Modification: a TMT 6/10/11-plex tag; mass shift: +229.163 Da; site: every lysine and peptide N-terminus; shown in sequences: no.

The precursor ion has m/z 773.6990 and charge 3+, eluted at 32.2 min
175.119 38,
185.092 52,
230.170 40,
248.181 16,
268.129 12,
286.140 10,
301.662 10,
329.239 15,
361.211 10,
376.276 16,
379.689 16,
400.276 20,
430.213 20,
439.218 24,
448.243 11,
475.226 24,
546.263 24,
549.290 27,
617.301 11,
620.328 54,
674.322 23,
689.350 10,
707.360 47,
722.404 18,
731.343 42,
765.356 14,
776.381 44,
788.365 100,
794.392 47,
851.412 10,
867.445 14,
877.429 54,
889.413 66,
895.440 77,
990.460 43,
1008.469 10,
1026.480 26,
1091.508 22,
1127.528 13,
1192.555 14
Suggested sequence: MSTASSTMTTTTTGGGAAGNER, 99%
Molecular formula: C87[13C]4H156N27[15N]O38S2
Calculated mass: 2318.0681 Da
Mass error: +3.0 ppm
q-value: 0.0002
Protein's organism: Drosophila melanogaster
Order taken from the database: G19-E21
Fragment assignments: 175.12 is y1, 230.17 is cleaved tag, 361.21 is b1, 448.24 is b2, 475.23 is y4, 546.26 is y5, 549.29 is b3, 617.30 is y6, 620.33 is b4, 674.32 is y7, 689.35 is b5-H2O, 707.36 is b5, 731.34 is y8, 776.38 is b6-H2O, 788.37 is y9, 794.39 is b6, 867.45 is a7, 877.43 is b7-H2O, 889.41 is y10, 895.44 is b7, 990.46 is y11, 1008.47 is b8-H2O, 1026.48 is b8, 1091.51 is y12, 1127.53 is b9, 1192.56 is y13

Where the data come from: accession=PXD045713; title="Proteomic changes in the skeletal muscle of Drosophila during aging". The sample is from Drosophila melanogaster. The peptides come from proteins digested with trypsin. Spectra were recorded on Orbitrap Fusion using HCD fragmentation.